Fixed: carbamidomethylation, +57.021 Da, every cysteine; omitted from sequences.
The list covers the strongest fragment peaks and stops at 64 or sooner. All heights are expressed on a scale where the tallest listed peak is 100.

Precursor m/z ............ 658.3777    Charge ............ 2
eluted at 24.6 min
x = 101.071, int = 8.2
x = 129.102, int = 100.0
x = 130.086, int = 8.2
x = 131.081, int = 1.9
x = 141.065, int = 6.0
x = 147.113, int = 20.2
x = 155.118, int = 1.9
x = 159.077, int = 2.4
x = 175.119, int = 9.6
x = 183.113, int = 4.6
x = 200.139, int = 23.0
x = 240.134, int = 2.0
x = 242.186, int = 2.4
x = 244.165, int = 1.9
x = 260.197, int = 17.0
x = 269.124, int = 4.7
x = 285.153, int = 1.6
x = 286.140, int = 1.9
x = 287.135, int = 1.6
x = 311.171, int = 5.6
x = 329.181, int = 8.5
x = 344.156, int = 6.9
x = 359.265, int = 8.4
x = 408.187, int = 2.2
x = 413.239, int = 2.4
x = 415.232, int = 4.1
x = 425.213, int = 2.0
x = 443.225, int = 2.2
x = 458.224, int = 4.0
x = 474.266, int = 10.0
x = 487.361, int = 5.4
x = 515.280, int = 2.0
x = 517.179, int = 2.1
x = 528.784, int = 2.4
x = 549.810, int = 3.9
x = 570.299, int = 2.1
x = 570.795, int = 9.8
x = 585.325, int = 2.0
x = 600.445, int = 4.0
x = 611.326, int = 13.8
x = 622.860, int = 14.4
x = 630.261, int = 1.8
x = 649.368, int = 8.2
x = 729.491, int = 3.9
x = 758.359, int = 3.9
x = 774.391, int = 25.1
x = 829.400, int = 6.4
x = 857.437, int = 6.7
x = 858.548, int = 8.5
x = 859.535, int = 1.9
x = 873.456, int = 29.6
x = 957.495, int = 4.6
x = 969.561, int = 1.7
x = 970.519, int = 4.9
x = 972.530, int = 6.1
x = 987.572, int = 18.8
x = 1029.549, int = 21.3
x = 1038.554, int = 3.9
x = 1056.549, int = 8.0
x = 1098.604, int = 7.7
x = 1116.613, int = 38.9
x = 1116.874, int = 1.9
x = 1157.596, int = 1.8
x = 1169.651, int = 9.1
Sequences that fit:
#1 AKEEEELKVLK - very high, 99%
Mods: none | Elemental formula: C58H102N14O20 | Calculated mass: 1314.7395 Da | Error: +1.0 ppm | Matched intensity: 62% | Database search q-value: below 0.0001 | Observed mass: 1314.741 Da | Order taken from the database: none
Peak identities:
129.102	y1-H2O
130.086	y1-NH3
147.113	y1
183.113	b2-NH3
200.139	b2
242.186	y2-H2O
260.197	y2
311.171	b3-H2O
329.181	b3
359.265	y3
458.224	b4
487.361	y4
517.179	internal EEEE
528.784	b9++
549.810	y9-H2O++
585.325	b10++
600.445	y5
622.860	y10++
649.368	p-H2O++
729.491	y6
829.400	b7
957.495	b8
969.561	y8-H2O
987.572	y8
1038.554	b9-H2O
1056.549	b9
1098.604	y9-H2O
1116.613	y9
1169.651	b10

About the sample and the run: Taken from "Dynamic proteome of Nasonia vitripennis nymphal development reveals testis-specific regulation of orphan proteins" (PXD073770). Sample origin: Nasonia vitripennis. Protease: trypsin. Instrument: Q Exactive HF.